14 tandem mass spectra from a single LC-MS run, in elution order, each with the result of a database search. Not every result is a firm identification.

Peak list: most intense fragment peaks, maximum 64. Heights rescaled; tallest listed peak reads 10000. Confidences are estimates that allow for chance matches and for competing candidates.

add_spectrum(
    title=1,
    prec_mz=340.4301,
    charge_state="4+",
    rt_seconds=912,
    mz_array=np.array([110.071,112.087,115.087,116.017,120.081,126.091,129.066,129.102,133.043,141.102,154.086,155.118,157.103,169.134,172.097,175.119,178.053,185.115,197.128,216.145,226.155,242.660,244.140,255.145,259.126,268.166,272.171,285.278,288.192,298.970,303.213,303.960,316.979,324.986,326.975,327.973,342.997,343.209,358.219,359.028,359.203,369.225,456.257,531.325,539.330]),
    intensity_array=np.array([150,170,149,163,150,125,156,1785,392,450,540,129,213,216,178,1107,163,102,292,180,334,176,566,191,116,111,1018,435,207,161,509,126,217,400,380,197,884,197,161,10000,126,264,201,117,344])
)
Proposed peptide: KPHPDDQAVPPR via the M+2 peak (prob. 30%) / RSPQQC(cam)AIDKR (prob. 5%)
The fragments do not clearly separate these candidates.
Annotation under the best match: 175.119 [y1]; 272.171 [y2]; 369.225 [y3]; 185.115 [y3^2]; 539.330 [y5]; 226.155 [b2]; 255.145 [y2-NH3]; 110.071 [immonium H]; 112.087 [immonium R-NH3]

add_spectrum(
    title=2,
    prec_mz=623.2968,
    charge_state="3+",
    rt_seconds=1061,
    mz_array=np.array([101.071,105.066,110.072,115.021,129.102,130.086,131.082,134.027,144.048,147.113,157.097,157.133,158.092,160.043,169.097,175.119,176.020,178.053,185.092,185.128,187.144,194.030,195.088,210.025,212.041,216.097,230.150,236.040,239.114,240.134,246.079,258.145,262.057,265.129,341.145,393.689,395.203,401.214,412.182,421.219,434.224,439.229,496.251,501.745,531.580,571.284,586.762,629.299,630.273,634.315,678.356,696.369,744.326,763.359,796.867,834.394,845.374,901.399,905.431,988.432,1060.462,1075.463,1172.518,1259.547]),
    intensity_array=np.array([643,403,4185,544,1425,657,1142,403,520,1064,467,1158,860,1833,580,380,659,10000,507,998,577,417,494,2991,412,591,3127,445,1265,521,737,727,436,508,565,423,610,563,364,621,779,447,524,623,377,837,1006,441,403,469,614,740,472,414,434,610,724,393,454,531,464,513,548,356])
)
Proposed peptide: TVH(cam)TLSPSSDSQHGTEK (prob. 50%) / (cam)-TVHTLSPSSDSQHGTEK (prob. 20%)
The doubt is over which residue is modified.
Annotation under the best match: 147.113 [y1]; 434.224 [y4]; 571.284 [y5]; 393.689 [y7^2]; 901.399 [y8]; 988.432 [y9]; 1075.463 [y10]; 1172.518 [y11]; 586.762 [y11^2]; 1259.547 [y12]; 630.273 [y12^2]; 395.203 [b3]; 496.251 [b4]; 696.369 [b6]; 796.867 [b15^2]; 129.102 [y1-H2O]; 130.086 [y1-NH3]; 258.145 [y2-H2O]; 678.356 [b6-H2O]; 101.071 [immonium Q]; 110.072 [immonium H]

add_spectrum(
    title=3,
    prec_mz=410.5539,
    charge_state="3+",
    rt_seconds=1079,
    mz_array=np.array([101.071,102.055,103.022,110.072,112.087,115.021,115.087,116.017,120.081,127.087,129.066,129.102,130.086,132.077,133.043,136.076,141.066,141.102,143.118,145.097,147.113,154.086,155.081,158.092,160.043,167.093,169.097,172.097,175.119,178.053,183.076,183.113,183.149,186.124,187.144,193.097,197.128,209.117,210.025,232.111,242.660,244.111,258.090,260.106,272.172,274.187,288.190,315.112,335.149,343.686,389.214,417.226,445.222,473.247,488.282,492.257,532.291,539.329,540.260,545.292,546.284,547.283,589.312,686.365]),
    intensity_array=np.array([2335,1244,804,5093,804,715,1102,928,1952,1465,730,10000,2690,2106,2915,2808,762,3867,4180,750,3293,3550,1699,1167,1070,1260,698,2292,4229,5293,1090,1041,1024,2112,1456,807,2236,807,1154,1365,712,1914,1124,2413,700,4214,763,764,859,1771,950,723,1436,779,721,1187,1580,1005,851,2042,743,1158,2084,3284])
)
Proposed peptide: (cam)-KVC(cam)VPGPC(cam)KK (prob. 60%) / K(cam)VC(cam)VPGPC(cam)KK (prob. 30%)
The doubt is over which residue is modified.
Annotation under the best match: 147.113 [y1]; 532.291 [y4]; 589.312 [y5]; 686.365 [y6]; 343.686 [y6^2]; 186.124 [b1]; 445.222 [b3]; 129.102 [y1-H2O]; 130.086 [y1-NH3]; 417.226 [a3]; 133.043 [immonium C(cam)]

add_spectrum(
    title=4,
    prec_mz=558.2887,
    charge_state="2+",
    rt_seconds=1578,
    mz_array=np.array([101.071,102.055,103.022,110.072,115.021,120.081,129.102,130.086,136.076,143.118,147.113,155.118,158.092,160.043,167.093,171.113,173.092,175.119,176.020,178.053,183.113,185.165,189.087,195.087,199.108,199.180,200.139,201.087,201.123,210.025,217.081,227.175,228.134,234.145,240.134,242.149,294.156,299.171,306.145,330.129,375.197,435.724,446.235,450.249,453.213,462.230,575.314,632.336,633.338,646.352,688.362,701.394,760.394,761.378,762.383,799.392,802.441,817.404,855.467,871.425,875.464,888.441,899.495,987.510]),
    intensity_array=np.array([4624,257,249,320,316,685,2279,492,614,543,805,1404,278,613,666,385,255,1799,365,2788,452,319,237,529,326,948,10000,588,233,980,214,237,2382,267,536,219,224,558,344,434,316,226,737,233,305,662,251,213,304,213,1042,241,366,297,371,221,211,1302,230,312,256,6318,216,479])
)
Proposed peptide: (cam)-AVAEELAAER (prob. 85%)
Theoretical neutral mass: 1114.5619 Da
Precursor error: +0.9 ppm
Annotation: 175.119 [y1]; 375.197 [y3]; 446.235 [y4]; 688.362 [y6]; 817.404 [y7]; 888.441 [y8]; 987.510 [y9]; 228.134 [b2]; 299.171 [b3]; 158.092 [y1-NH3]; 799.392 [y7-H2O]; 435.724 [y8-H2O^2]; 101.071 [a1]; 200.139 [a2]; 143.118 [int VA-CO]; 171.113 [int VA]; 173.092 [int AE-CO]; 201.087 [int AE]; 330.129 [int AEE]; 102.055 [immonium E]

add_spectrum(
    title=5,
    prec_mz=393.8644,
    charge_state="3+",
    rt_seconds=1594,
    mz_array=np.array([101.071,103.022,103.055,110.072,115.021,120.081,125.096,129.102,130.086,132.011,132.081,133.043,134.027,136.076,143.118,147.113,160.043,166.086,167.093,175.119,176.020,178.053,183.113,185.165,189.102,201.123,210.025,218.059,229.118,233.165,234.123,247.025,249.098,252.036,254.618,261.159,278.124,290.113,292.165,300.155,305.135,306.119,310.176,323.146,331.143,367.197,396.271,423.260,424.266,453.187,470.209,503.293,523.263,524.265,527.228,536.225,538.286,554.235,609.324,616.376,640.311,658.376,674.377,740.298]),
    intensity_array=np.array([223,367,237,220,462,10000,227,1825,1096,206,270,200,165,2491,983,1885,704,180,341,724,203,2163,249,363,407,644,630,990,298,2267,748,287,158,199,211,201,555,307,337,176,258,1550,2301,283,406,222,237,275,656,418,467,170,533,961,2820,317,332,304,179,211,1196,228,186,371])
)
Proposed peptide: QH(cam)FTADLYK (prob. 50%) / (cam)-QHFTADLYK (prob. 25%)
The doubt is over which residue is modified.
Annotation under the best match: 147.113 [y1]; 310.176 [y2]; 423.260 [y3]; 538.286 [y4]; 609.324 [y5]; 323.146 [b2]; 470.209 [b3]; 129.102 [y1-H2O]; 130.086 [y1-NH3]; 292.165 [y2-H2O]; 305.135 [b2-H2O]; 306.119 [b2-NH3]; 453.187 [b3-NH3]; 554.235 [b4-NH3]; 740.298 [b6-NH3]; 101.071 [a1]; 201.123 [int DL-CO]; 229.118 [int DL]; 300.155 [int ADL]; 110.072 [immonium H]; 120.081 [immonium F]; 136.076 [immonium Y]

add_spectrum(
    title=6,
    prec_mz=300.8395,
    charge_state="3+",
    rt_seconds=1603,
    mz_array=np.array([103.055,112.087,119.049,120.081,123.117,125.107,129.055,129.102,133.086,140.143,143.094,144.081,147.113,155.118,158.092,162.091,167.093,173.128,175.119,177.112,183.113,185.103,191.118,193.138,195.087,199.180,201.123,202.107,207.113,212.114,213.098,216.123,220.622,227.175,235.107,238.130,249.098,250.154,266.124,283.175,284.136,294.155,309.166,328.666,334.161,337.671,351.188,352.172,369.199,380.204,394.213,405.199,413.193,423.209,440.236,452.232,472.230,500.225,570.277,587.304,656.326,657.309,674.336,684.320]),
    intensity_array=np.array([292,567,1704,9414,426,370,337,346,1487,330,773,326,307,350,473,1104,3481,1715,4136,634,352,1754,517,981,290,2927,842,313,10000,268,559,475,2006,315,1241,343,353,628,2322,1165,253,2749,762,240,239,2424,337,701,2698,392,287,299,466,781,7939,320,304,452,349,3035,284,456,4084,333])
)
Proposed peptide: LLSFAH(cam)R (prob. 90%)
Theoretical neutral mass: 899.4977 Da
Precursor error: -1.2 ppm
Taxon: Macrostomum lignano
Annotation: 175.119 [y1]; 369.199 [y2]; 185.103 [y2^2]; 440.236 [y3]; 220.622 [y3^2]; 587.304 [y4]; 294.155 [y4^2]; 674.336 [y5]; 337.671 [y5^2]; 394.213 [y6^2]; 227.175 [b2]; 158.092 [y1-NH3]; 351.188 [y2-H2O]; 352.172 [y2-NH3]; 423.209 [y3-NH3]; 570.277 [y4-NH3]; 656.326 [y5-H2O]; 657.309 [y5-NH3]; 328.666 [y5-H2O^2]; 199.180 [a2]; 173.128 [int LS-CO]; 183.113 [int LS-H2O]; 201.123 [int LS]; 207.113 [int SF-CO]; 235.107 [int SF]; 238.130 [int AH(cam)-CO]; 266.124 [int AH(cam)]; 413.193 [int FAH(cam)]; 500.225 [int SFAH(cam)]; 112.087 [immonium R-NH3]; 120.081 [immonium F]

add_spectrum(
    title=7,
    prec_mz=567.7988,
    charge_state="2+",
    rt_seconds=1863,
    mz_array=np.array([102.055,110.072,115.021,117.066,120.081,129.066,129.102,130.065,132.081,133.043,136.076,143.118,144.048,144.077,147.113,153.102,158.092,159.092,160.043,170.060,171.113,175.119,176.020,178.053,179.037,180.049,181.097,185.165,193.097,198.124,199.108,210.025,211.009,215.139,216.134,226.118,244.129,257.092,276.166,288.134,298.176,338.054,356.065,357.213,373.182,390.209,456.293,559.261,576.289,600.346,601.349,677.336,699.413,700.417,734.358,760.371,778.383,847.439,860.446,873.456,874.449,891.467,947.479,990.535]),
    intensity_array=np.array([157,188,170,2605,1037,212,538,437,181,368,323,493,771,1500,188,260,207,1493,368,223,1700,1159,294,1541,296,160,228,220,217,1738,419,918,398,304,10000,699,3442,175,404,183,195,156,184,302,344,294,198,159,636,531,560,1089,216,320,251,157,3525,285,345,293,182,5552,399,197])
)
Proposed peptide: (cam)-SVITTWNTR (prob. 85%)
Theoretical neutral mass: 1133.5829 Da
Precursor error: +0.1 ppm
Annotation: 175.119 [y1]; 276.166 [y2]; 390.209 [y3]; 576.289 [y4]; 677.336 [y5]; 778.383 [y6]; 891.467 [y7]; 990.535 [y8]; 244.129 [b2]; 357.213 [b3]; 158.092 [y1-NH3]; 373.182 [y3-NH3]; 559.261 [y4-NH3]; 760.371 [y6-H2O]; 873.456 [y7-H2O]; 874.449 [y7-NH3]; 226.118 [b2-H2O]; 117.066 [a1]; 216.134 [a2]; 215.139 [int IT]; 288.134 [int TW]; 159.092 [immonium W]

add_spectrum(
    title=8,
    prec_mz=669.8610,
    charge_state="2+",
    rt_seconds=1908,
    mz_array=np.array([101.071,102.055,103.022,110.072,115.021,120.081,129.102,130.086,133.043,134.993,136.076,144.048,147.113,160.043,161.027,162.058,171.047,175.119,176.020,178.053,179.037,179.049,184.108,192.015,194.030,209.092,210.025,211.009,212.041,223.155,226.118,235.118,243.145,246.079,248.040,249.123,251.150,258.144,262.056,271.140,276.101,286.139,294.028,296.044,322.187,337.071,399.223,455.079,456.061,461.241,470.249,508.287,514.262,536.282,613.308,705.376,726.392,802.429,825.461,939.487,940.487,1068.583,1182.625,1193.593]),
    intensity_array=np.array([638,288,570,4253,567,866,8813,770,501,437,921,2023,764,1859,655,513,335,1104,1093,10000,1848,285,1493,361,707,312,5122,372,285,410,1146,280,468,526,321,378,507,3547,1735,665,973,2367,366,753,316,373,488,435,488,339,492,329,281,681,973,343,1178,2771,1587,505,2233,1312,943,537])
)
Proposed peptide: (cam)-VNKDVLYQFR (prob. 85%)
Theoretical neutral mass: 1337.7092 Da
Precursor error: -1.3 ppm
Annotation: 175.119 [y1]; 322.187 [y2]; 613.308 [y4]; 726.392 [y5]; 825.461 [y6]; 940.487 [y7]; 1068.583 [y8]; 1182.625 [y9]; 271.140 [b2]; 514.262 [b4]; 129.102 [a1]; 243.145 [a2]; 101.071 [immonium Q]; 120.081 [immonium F]; 136.076 [immonium Y]

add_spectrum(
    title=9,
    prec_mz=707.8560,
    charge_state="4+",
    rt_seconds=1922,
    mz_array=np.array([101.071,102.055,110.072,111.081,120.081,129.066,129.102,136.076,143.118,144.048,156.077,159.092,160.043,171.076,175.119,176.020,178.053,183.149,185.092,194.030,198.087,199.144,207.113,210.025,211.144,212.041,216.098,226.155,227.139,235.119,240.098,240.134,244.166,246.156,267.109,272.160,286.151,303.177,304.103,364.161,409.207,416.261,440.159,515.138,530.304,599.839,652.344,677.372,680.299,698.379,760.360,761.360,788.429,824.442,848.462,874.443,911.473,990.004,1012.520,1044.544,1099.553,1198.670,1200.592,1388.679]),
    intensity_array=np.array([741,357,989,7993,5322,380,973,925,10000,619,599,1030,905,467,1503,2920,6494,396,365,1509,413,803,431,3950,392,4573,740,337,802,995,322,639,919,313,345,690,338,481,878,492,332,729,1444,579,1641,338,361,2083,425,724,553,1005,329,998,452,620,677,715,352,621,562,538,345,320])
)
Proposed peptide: (cam)-ITTNPHEPLKDHSTTSTSFFNLQR (prob. 65%)
Annotation: 175.119 [y1]; 303.177 [y2]; 416.261 [y3]; 530.304 [y4]; 677.372 [y5]; 824.442 [y6]; 911.473 [y7]; 1012.520 [y8]; 1099.553 [y9]; 1200.592 [y10]; 1388.679 [y12]; 990.004 [y17^2]; 272.160 [b2]; 286.151 [y2-NH3]; 143.118 [a1]; 244.166 [a2]; 364.161 [int PHE]; 101.071 [immonium Q]; 102.055 [immonium E]; 110.072 [immonium H]; 120.081 [immonium F]

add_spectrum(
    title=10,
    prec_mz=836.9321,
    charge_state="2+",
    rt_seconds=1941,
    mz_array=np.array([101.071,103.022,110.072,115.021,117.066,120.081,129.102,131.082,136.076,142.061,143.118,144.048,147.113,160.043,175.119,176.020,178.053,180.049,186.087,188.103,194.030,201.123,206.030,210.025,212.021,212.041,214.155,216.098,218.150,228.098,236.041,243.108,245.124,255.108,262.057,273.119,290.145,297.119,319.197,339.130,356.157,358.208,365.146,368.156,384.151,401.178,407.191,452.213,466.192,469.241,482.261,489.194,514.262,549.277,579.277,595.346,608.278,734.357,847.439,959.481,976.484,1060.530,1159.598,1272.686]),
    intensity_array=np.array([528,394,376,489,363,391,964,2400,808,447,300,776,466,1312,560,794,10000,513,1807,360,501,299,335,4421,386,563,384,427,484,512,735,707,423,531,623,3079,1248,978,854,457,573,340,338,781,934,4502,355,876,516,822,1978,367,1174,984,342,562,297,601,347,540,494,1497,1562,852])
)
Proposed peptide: (cam)-TNQIVTSNYIYTAK (prob. 75%)
Annotation: 147.113 [y1]; 218.150 [y2]; 319.197 [y3]; 482.261 [y4]; 595.346 [y5]; 959.481 [y8]; 1060.530 [y9]; 1159.598 [y10]; 1272.686 [y11]; 273.119 [b2]; 401.178 [b3]; 514.262 [b4]; 129.102 [y1-H2O]; 201.123 [y2-NH3]; 255.108 [b2-H2O]; 384.151 [b3-NH3]; 131.082 [a1]; 245.124 [a2]; 365.146 [int SNY]; 466.192 [int TSNY]; 101.071 [immonium Q]; 136.076 [immonium Y]

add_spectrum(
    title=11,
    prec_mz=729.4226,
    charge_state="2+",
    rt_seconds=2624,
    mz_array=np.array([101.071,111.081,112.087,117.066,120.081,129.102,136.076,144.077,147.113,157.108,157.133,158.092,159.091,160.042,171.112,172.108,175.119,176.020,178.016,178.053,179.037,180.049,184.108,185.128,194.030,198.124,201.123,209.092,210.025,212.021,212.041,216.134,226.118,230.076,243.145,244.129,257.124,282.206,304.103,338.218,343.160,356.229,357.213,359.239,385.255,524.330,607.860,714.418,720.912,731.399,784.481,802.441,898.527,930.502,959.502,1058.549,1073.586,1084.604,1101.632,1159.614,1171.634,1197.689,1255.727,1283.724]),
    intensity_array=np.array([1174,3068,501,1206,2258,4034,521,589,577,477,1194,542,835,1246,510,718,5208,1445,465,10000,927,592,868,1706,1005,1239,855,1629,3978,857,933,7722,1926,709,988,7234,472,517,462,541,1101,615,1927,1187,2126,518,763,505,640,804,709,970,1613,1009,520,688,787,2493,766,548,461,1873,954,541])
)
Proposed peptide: (cam)-SVIWNFIRPIR (prob. 40%)
Annotation: 175.119 [y1]; 385.255 [y3]; 1101.632 [y8]; 607.860 [y9^2]; 244.129 [b2]; 357.213 [b3]; 1073.586 [b8]; 1283.724 [b10]; 157.108 [y1-H2O]; 158.092 [y1-NH3]; 524.330 [y4-NH3]; 784.481 [y6-NH3]; 898.527 [y7-NH3]; 1084.604 [y8-NH3]; 1197.689 [y9-NH3]; 226.118 [b2-H2O]; 117.066 [a1]; 216.134 [a2]; 1255.727 [a10]; 720.912 [precursor-NH3^2]; 112.087 [immonium R-NH3]; 120.081 [immonium F]; 159.091 [immonium W]

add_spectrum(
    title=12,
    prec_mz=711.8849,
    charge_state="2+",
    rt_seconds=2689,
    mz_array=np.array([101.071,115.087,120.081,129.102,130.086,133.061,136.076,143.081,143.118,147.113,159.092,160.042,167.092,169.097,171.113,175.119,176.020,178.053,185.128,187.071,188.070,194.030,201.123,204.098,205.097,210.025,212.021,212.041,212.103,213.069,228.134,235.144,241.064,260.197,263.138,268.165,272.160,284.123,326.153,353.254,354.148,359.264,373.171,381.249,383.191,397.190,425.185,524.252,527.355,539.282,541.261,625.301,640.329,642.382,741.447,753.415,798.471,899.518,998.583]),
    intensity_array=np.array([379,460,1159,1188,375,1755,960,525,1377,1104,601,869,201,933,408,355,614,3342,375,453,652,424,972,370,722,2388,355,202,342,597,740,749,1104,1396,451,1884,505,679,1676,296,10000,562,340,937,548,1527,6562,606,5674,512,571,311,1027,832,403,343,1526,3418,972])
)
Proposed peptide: C(pyrocam)PLAVTGVDPAVLK (prob. 75%)
Annotation: 147.113 [y1]; 260.197 [y2]; 359.264 [y3]; 527.355 [y5]; 642.382 [y6]; 741.447 [y7]; 798.471 [y8]; 899.518 [y9]; 998.583 [y10]; 241.064 [b2]; 354.148 [b3]; 425.185 [b4]; 524.252 [b5]; 625.301 [b6]; 129.102 [y1-H2O]; 130.086 [y1-NH3]; 213.069 [a2]; 326.153 [a3]; 397.190 [a4]; 143.118 [int AV-CO]; 169.097 [int PA]; 171.113 [int AV]; 185.128 [int LA]; 201.123 [int VT]; 268.165 [int PAV]; 272.160 [int AVT]; 284.123 [int DPA]; 373.171 [int TGVD]; 381.249 [int PLAV]; 383.191 [int VDPA]

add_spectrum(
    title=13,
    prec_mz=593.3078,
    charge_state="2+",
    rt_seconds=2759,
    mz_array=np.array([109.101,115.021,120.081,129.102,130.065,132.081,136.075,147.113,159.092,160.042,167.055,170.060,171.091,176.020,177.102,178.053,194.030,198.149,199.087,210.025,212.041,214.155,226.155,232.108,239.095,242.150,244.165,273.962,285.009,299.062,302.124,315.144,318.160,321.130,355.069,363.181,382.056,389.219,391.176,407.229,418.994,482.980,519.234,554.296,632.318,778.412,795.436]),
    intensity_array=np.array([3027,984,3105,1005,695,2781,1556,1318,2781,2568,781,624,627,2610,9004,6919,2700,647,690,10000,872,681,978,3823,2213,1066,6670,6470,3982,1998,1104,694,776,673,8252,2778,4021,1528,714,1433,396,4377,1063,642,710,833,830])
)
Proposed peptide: (cam)-FWQIFYPK (prob. 75%)
Annotation: 147.113 [y1]; 244.165 [y2]; 407.229 [y3]; 554.296 [y4]; 795.436 [y6]; 391.176 [b2]; 519.234 [b3]; 632.318 [b4]; 129.102 [y1-H2O]; 226.155 [y2-H2O]; 389.219 [y3-H2O]; 778.412 [y6-NH3]; 177.102 [a1]; 363.181 [a2]; 120.081 [immonium F]; 136.075 [immonium Y]; 159.092 [immonium W]

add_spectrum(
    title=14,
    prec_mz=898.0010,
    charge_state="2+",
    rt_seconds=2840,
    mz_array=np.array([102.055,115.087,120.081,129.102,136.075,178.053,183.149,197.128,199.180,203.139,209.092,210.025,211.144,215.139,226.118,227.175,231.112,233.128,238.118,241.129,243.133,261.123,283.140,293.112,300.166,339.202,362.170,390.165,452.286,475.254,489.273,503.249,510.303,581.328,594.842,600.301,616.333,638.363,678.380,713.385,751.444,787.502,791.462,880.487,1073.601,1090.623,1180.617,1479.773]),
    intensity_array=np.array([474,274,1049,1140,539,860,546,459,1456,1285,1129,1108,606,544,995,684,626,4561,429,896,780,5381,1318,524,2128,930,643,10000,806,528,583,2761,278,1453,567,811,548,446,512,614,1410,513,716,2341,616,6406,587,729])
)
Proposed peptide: (cam)-NKPQLLEPLPYELIA (prob. 65%) / NK(cam)PQLLEPLPYELIA (prob. 10%)
The doubt is over which residue is modified.
Annotation under the best match: 203.139 [y2]; 300.166 [b2]; 638.363 [b5]; 751.444 [b6]; 880.487 [b7]; 489.273 [b8^2]; 1090.623 [b9]; 1479.773 [b12]; 283.140 [b2-NH3]; 1073.601 [b9-NH3]; 339.202 [int PQL]; 390.165 [int PYE]; 452.286 [int PQLL]; 503.249 [int LPYE]; 581.328 [int PQLLE]; 600.301 [int PLPYE]; 616.333 [int PYELI]; 678.380 [int PQLLEP]; 713.385 [int PLPYEL]; 102.055 [immonium E]; 136.075 [immonium Y]

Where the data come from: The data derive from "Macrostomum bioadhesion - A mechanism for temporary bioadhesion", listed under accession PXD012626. Source species: Macrostomum lignano. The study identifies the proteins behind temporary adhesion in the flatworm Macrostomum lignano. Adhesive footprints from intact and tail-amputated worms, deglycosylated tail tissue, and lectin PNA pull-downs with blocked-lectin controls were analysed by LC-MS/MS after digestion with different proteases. Sample details: strain: DV1; material: adhesive footprints. Digestion of the proteins employed trypsin. The spectra come from Q Exactive, and fragmentation was by HCD.